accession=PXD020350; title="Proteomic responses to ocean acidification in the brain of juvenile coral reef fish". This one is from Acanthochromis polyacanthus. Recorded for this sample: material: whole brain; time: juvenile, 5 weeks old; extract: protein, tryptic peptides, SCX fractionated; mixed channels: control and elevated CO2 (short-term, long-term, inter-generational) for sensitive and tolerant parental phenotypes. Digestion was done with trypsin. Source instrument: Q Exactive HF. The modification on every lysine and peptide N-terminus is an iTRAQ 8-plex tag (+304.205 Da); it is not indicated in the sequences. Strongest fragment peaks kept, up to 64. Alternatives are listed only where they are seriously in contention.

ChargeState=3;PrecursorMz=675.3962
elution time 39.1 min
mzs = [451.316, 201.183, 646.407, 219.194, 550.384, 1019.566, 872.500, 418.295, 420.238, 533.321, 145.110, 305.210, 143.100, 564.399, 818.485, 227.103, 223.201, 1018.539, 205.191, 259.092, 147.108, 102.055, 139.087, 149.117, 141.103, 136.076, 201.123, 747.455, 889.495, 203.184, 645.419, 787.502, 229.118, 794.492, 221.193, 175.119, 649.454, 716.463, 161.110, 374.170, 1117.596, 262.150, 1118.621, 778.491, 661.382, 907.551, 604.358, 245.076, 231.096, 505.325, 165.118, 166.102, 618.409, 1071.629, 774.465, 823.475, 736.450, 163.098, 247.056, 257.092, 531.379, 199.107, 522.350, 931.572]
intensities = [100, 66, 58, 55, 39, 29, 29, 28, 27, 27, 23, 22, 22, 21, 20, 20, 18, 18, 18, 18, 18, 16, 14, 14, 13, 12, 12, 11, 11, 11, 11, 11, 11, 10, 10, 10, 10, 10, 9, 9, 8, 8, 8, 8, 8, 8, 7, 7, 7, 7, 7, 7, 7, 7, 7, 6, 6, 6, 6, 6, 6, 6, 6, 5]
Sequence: DIAGLDEVITELK, 99%
PTMs: only the fixed ones
Chemical formula: C76[13C]14H154N20[15N]2O29
Calculated monoisotopic mass: 2023.1662 Da
Precursor mass error: +0.3 ppm
Matched intensity: 28%
Bonds covered: 11 of 12
Protein match: Outer mitochondrial transmembrane helix translocase (A0A3Q1G001)
Position in protein: 96-108
Annotated peaks:
ion	m/z
Imm-E	102.055
cleaved tag	305.210
b1+	420.238
y1+	451.316
a2+	505.325
b2+	533.321
y2+	564.399
b3+	604.358
b4+	661.382
b5+	774.465
y4+	794.492
b6+	889.495
b7+	1018.539
b8+	1117.596
Likely also present: LSIEALASLSGDLK (3+, m/z 675.74): b3+ 618.409, y4+ 736.450, b4+ 747.455, b5+ 818.485, y5+ 823.475, b6+ 931.572